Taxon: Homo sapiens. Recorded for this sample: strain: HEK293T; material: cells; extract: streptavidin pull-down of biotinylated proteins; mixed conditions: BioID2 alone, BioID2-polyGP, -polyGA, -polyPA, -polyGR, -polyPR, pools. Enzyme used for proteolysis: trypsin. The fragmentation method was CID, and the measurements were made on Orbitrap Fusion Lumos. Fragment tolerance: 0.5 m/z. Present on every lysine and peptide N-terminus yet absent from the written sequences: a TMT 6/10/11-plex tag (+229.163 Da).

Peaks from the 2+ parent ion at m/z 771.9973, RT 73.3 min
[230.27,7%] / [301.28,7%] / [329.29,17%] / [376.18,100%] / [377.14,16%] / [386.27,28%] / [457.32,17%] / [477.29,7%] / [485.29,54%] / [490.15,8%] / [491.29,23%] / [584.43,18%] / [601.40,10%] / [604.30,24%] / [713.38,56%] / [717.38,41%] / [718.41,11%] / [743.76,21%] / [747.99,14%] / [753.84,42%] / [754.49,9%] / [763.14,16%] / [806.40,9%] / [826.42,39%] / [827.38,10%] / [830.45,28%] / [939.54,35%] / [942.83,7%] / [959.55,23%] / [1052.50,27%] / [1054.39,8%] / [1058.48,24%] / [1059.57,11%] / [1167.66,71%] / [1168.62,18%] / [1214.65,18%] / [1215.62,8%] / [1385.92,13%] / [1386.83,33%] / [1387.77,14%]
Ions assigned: 376.18 y1, 1167.66 b9, 713.38 b5, 485.29 b3, 717.38 y4, 826.42 b6, 939.54 b7, 386.27 b2, 830.45 y5, 1052.50 b8, 604.30 y3, 1058.48 y7, 959.55 y6, 491.29 y2, 584.43 b4, 1214.65 y9, 1168.62 b9 M+1, 457.32 a3, 329.29 b1, 377.14 y1 M+1, 763.14 precursor-H2O^2, 1059.57 y7 M+1, 718.41 y4 M+1, 827.38 b6 M+1, 1215.62 y9 M+1, 301.28 a1
Sequence: VGVVEILLDK
Certainty: 0.99
PTMs: only the fixed ones | Molecular formula: C66[13C]8H129N13[15N]2O19 | Share of listed intensity explained: 79% | Bond coverage: 9 of 9 | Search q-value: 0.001 | Protein match: Ankyrin repeat and KH domain-containing protein 1 (ANKHD1, Q8IWZ3) | Cleavage: one end was not made by the enzyme | Residues whose order the peaks leave open: none